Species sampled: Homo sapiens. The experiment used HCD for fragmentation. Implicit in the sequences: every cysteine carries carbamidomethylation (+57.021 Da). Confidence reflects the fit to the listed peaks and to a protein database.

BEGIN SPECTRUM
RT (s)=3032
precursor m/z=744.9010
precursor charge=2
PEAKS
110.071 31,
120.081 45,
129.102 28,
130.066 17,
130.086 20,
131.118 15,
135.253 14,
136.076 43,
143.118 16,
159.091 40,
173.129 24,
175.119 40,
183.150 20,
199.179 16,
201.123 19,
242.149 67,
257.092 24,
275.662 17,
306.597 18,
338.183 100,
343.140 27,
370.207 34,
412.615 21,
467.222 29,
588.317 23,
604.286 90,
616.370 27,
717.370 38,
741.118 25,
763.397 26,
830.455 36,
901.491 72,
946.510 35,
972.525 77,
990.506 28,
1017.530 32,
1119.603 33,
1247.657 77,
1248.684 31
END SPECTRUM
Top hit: IQQFAALLHEYR, 99%
Mods: none | Elemental formula: C69H105N19O18 | Calculated mass: 1487.7885 Da | Precursor mass error: -0.7 ppm | Bond coverage: 10 of 11 | Protein's organism: Homo sapiens | Measured neutral mass: 1487.787 Da | Residues whose order the peaks leave open: I1-Q2
Annotation: {"y1": 175.12, "y2": 338.18, "y3": 467.22, "y4": 604.29, "y5": 717.37, "y6": 830.46, "y7": 901.49, "y8": 972.53, "y9": 1119.60, "y10": 1247.66, "b2": 242.15, "b3": 370.21, "b5": 588.32, "imm. H": 110.07, "imm. F": 120.08, "imm. Y": 136.08}